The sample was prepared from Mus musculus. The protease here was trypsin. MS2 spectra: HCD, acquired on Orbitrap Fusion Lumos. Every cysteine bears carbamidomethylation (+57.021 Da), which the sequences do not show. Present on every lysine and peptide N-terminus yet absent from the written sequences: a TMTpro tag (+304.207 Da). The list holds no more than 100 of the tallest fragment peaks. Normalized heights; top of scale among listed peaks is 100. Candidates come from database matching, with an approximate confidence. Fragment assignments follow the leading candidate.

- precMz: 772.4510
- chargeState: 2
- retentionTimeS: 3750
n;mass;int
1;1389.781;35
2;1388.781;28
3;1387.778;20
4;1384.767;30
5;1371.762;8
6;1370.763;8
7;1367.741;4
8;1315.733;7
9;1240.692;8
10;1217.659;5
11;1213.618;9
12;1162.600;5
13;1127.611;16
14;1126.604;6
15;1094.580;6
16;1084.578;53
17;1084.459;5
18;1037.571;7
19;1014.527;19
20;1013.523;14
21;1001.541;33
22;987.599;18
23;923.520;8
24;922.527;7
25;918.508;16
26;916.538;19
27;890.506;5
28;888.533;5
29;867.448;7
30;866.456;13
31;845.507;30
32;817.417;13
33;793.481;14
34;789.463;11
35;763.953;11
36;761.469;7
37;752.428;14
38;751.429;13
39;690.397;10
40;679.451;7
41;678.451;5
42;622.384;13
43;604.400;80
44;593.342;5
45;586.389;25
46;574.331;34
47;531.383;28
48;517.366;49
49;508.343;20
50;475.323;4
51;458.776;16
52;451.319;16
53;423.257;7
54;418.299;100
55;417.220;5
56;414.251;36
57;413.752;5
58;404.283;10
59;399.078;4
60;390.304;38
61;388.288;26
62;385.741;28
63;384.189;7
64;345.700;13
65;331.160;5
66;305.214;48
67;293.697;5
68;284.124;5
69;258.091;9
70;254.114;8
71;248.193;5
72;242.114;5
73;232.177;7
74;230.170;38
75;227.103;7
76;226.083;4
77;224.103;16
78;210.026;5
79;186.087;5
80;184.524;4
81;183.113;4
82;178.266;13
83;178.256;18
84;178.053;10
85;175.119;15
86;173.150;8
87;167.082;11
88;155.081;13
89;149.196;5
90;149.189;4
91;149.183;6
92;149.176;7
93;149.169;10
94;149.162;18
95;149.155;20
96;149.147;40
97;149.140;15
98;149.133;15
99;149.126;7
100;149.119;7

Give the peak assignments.
305.214,whole tag
390.304,a1
418.299,b1
451.319,y1
508.343,y2
531.383,b2
622.384,y3
678.451,b3
751.429,y4
793.481,b4
866.456,y5
922.527,b5
1013.523,y6
1126.604,y7

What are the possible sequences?
1. LIFDENGK [0.99]

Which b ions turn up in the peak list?
b1, b2, b3, b4 and b5.